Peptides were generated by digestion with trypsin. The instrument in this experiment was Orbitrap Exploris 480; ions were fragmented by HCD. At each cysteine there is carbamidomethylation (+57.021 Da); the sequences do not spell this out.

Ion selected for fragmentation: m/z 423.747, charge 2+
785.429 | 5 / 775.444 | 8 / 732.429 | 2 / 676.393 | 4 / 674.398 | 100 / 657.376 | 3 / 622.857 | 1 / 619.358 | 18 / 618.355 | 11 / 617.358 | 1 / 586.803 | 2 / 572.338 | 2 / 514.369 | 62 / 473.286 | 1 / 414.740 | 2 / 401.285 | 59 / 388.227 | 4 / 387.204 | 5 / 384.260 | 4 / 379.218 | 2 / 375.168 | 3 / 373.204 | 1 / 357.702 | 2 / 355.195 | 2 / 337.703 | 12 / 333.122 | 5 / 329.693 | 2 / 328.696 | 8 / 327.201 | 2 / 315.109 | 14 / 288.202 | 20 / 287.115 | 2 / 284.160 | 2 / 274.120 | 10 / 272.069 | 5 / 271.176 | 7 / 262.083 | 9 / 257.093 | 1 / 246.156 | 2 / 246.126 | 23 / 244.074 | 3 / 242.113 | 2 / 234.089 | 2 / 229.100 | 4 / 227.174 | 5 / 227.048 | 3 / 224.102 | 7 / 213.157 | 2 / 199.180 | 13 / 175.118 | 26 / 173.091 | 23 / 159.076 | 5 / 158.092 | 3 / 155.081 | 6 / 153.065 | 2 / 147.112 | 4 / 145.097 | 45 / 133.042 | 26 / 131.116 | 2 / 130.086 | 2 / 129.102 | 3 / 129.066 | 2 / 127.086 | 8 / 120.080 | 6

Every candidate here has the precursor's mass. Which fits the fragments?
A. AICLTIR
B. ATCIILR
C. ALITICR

Answer: B

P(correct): 99%
Matched peaks:
* 133.042 = imm. C(cam)
* 145.097 = a2
* 155.081 = b2-H2O
* 158.092 = y1-NH3
* 173.091 = b2
* 175.118 = y1
* 199.180 = II-CO internal
* 227.174 = II internal
* 234.089 = TC-CO internal
* 244.074 = TC-H2O internal
* 246.126 = CI-CO internal
* 262.083 = TC internal
* 271.176 = y2-NH3
* 274.120 = CI internal
* 288.202 = y2
* 315.109 = b3-H2O
* 333.122 = b3
* 337.703 = y5++
* 375.168 = TCI internal
* 379.218 = y6-H2O++
* 384.260 = y3-NH3
* 387.204 = CII internal
* 388.227 = y6++
* 401.285 = y3
* 414.740 = precursor-H2O++
* 514.369 = y4
* 657.376 = y5-NH3
* 674.398 = y5
* 775.444 = y6